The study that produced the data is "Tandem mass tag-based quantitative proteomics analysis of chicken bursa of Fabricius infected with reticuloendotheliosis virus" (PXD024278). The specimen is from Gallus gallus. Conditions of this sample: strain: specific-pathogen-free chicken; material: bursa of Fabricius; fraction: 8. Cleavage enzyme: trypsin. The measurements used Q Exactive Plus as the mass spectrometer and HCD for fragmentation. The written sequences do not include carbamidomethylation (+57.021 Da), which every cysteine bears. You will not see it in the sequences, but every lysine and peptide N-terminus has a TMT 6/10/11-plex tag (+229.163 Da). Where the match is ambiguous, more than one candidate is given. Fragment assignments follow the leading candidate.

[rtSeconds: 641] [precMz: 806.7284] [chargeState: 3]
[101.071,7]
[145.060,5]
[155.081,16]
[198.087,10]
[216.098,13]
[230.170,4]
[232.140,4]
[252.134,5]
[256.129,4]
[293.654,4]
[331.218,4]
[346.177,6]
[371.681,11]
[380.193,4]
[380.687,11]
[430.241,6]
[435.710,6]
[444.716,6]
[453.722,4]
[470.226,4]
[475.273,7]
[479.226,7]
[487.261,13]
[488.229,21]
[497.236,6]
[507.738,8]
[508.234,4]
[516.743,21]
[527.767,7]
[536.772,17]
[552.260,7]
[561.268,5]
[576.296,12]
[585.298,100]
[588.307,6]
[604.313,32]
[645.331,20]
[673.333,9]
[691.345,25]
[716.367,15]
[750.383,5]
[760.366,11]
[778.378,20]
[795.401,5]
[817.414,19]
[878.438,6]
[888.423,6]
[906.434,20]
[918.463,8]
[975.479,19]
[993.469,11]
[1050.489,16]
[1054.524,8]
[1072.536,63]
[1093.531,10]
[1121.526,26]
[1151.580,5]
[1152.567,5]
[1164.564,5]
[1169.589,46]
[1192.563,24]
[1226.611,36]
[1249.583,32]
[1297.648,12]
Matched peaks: [(101.071, "imm(Q)"), (145.060, "int GS"), (155.081, "int GP"), (198.087, "int SQ-H2O"), (216.098, "int SQ"), (230.170, "whole tag"), (232.140, "y2"), (252.134, "int GPP"), (256.129, "int PGT"), (331.218, "b1"), (430.241, "y4"), (475.273, "b3"), (487.261, "y5"), (527.767, "y12-H2O++"), (536.772, "y12++"), (576.296, "y13-H2O++"), (585.298, "y13++"), (588.307, "y6"), (604.313, "b4"), (645.331, "y7"), (673.333, "b5-H2O"), (691.345, "b5"), (716.367, "y8"), (750.383, "a6"), (760.366, "b6-H2O"), (778.378, "b6"), (817.414, "y9"), (878.438, "a7"), (888.423, "b7-H2O"), (906.434, "b7"), (918.463, "y10"), (975.479, "y11"), (993.469, "b8"), (1050.489, "b9"), (1054.524, "y12-H2O"), (1072.536, "y12"), (1093.531, "a10"), (1121.526, "b10"), (1151.580, "y13-H2O"), (1152.567, "y13-NH3"), (1164.564, "a11"), (1169.589, "y13"), (1192.563, "b11"), (1226.611, "y14"), (1249.583, "b12"), (1297.648, "y15")]
Interpretation: TGSESSQSGAAGPPGTTAGTGPTGR (prob. 0.99)
Modified residues: only the fixed ones | Monoisotopic mass: 2417.1622 Da | Matched intensity: 84% | Bond coverage: 21 of 24 | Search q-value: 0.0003 | Taxon: Gallus gallus | Neutral mass: 2417.163 Da | Order not fixed by the main ion series: G2-S3, P22-T23, G24-R25